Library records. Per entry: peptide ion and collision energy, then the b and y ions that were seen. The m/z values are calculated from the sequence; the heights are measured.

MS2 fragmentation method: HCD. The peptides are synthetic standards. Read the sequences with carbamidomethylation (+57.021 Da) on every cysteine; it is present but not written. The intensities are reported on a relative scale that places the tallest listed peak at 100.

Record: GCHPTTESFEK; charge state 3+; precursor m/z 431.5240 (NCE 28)
147.113 / 44.2 "y1"
218.059 / 9.3 "b2"
255.632 / 14.1 "y4++"
276.155 / 21.6 "y2"
355.118 / 31.7 "b3"
423.224 / 43.4 "y3"
469.727 / 11.6 "y8++"
510.256 / 100.0 "y4"
538.256 / 10.8 "y9++"
553.219 / 18.2 "b5"
639.298 / 53.9 "y5"
654.266 / 15.4 "b6"
740.346 / 23.7 "y6"
938.447 / 14.3 "y8"

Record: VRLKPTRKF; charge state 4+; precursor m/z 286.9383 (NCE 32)
166.086 / 10.7 "y1"
216.799 / 2.3 "y5+++"
256.177 / 64.7 "b2"
276.169 / 9.1 "y4++"
284.524 / 5.6 "b7+++"
294.181 / 7.2 "y2"
324.695 / 36.9 "y5++"
327.222 / 3.5 "b8+++"
349.226 / 2.7 "y8+++"
369.261 / 8.5 "b3"
426.282 / 2.2 "b7++"
450.282 / 14.0 "y3"
497.356 / 10.5 "b4"
551.330 / 100.0 "y4"
648.383 / 30.2 "y5"

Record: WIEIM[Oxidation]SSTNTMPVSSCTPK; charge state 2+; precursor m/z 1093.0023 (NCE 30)
244.166 / 20.1 "y2"
300.171 / 30.9 "b2"
345.213 / 3.9 "y3"
429.213 / 47.7 "b3"
505.244 / 10.7 "y4"
542.297 / 9.6 "b4"
592.276 / 13.4 "y5"
679.308 / 31.2 "y6"
689.333 / 3.0 "b5"
875.429 / 100.0 "y8"
1006.470 / 25.5 "y9"
1107.517 / 14.0 "y10"
1221.560 / 9.9 "y11"
1322.608 / 9.4 "y12"
1409.640 / 13.7 "y13"
1496.672 / 20.1 "y14"
1643.707 / 5.2 "y15"

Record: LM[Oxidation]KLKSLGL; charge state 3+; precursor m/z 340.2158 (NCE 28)
132.102 / 100.0 "y1"
189.123 / 51.3 "y2"
261.127 / 31.1 "b2"
359.220 / 7.6 "b6++"
389.222 / 19.1 "b3"
415.762 / 5.5 "b7++"
444.273 / 34.8 "b8++"
453.278 / 21.7 "y8++"
502.306 / 12.8 "b4"
517.334 / 12.7 "y5"
630.401 / 16.2 "b5"
630.419 / 16.2 "y6"
717.433 / 16.3 "b6"

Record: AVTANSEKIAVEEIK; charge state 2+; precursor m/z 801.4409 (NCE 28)
147.113 / 22.8 "y1"
171.113 / 20.3 "b2"
260.197 / 38.3 "y2"
272.160 / 20.3 "b3"
343.198 / 6.8 "b4"
389.239 / 12.4 "y3"
457.241 / 6.8 "b5"
493.269 / 4.3 "b10++"
518.282 / 20.2 "y4"
542.803 / 1.0 "b11++"
544.273 / 4.2 "b6"
573.324 / 3.7 "y10++"
607.325 / 7.6 "b12++"
617.350 / 11.6 "y5"
630.346 / 14.4 "y11++"
665.864 / 26.5 "y12++"
671.846 / 9.4 "b13++"
673.315 / 4.5 "b7"
688.388 / 27.2 "y6"
716.388 / 100.0 "y13++"
765.922 / 9.8 "y14++"
914.494 / 20.1 "b9"
929.567 / 18.9 "y8"
985.531 / 9.1 "b10"
1058.609 / 13.1 "y9"
1084.600 / 13.4 "b11"
1145.641 / 20.6 "y10"
1213.642 / 7.3 "b12"
1259.684 / 25.3 "y11"
1330.721 / 9.9 "y12"
1342.685 / 24.7 "b13"
1431.769 / 10.0 "y13"
1455.769 / 8.1 "b14"

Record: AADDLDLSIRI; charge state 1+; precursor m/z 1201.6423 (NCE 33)
258.108 / 4.8 "b3"
288.203 / 7.8 "y2"
373.135 / 9.8 "b4"
401.287 / 3.5 "y3"
486.219 / 7.0 "b5"
488.319 / 37.1 "y4"
601.246 / 23.3 "b6"
601.403 / 100.0 "y5"
714.330 / 5.1 "b7"
716.430 / 23.4 "y6"
829.514 / 62.0 "y7"
944.541 / 44.1 "y8"
1059.568 / 3.1 "y9"
1070.548 / 11.9 "b10"

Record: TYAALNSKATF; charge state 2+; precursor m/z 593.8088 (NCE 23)
166.086 / 24.9 "y1"
265.118 / 70.6 "b2"
267.134 / 18.5 "y2"
336.155 / 45.0 "b3"
338.171 / 1.8 "y3"
390.716 / 1.8 "y7++"
407.193 / 26.7 "b4"
426.235 / 1.0 "y8++"
460.745 / 5.4 "b9++"
461.753 / 7.6 "y9++"
466.266 / 5.2 "y4"
511.269 / 15.9 "b10++"
520.277 / 13.3 "b5"
543.285 / 4.7 "y10++"
553.298 / 13.0 "y5"
634.320 / 2.9 "b6"
667.341 / 45.0 "y6"
721.352 / 2.3 "b7"
780.425 / 43.3 "y7"
849.446 / 3.3 "b8"
851.462 / 46.5 "y8"
920.484 / 24.7 "b9"
922.499 / 100.0 "y9"
1021.531 / 26.0 "b10"
1085.563 / 1.8 "y10"

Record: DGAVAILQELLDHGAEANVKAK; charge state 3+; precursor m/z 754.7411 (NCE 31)
147.113 / 6.4 "y1"
173.056 / 29.2 "b2"
218.150 / 5.2 "y2"
244.093 / 94.7 "b3"
343.161 / 25.7 "b4"
346.245 / 7.4 "y3"
414.198 / 28.2 "b5"
445.313 / 2.1 "y4"
512.780 / 2.6 "y10++"
527.282 / 9.8 "b6"
559.356 / 1.8 "y5"
570.294 / 2.3 "y11++"
626.836 / 6.4 "y12++"
630.393 / 4.3 "y6"
640.366 / 4.3 "b7"
683.378 / 6.6 "y13++"
747.899 / 15.4 "y14++"
759.436 / 3.5 "y7"
811.928 / 24.3 "y15++"
830.473 / 1.8 "y8"
868.471 / 69.4 "y16++"
887.495 / 14.9 "y9"
897.468 / 3.8 "b9"
925.013 / 54.9 "y17++"
960.531 / 100.0 "y18++"
1010.065 / 19.4 "y19++"
1010.552 / 25.2 "b10"
1024.553 / 11.9 "y10"
1045.584 / 2.0 "y20++"
1139.580 / 8.0 "y11"
1252.664 / 5.9 "y12"
1365.749 / 2.1 "y13"
1494.791 / 2.0 "y14"
1503.780 / 1.7 "b15"

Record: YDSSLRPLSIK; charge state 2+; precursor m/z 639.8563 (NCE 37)
147.113 / 100.0 "y1"
260.197 / 20.8 "y2"
279.098 / 54.0 "b2"
347.229 / 18.5 "y3"
366.130 / 7.1 "b3"
410.203 / 2.2 "b7++"
453.162 / 2.1 "b4"
457.295 / 2.6 "y8++"
460.313 / 1.9 "y4"
500.811 / 31.4 "y9++"
510.261 / 3.6 "b9++"
557.366 / 28.9 "y5"
558.325 / 8.4 "y10++"
566.246 / 2.0 "b5"
713.467 / 17.9 "y6"
722.347 / 25.9 "b6"
819.400 / 1.5 "b7"
913.583 / 20.8 "y8"
932.484 / 12.0 "b8"
1000.615 / 78.9 "y9"
1019.516 / 61.6 "b9"
1115.642 / 56.3 "y10"
1132.600 / 10.1 "b10"

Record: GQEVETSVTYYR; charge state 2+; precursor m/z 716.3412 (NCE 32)
175.119 / 12.9 "y1"
186.087 / 100.0 "b2"
315.130 / 75.4 "b3"
338.182 / 12.0 "y2"
414.198 / 8.6 "b4"
501.246 / 13.7 "y3"
543.241 / 1.8 "b5"
602.293 / 33.0 "y4"
644.289 / 0.9 "b6"
701.362 / 17.7 "y5"
731.321 / 0.5 "b7"
788.394 / 34.5 "y6"
830.389 / 0.3 "b8"
889.441 / 60.5 "y7"
1018.484 / 84.7 "y8"
1117.552 / 41.2 "y9"
1246.595 / 30.7 "y10"

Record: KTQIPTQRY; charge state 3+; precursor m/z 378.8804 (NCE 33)
182.081 / 100.0 "y1"
230.150 / 16.0 "b2"
332.674 / 24.6 "y5++"
338.182 / 29.9 "y2"
358.208 / 61.3 "b3"
466.241 / 43.8 "y3"
471.293 / 32.2 "b4"
567.289 / 86.8 "y4"
664.341 / 87.3 "y5"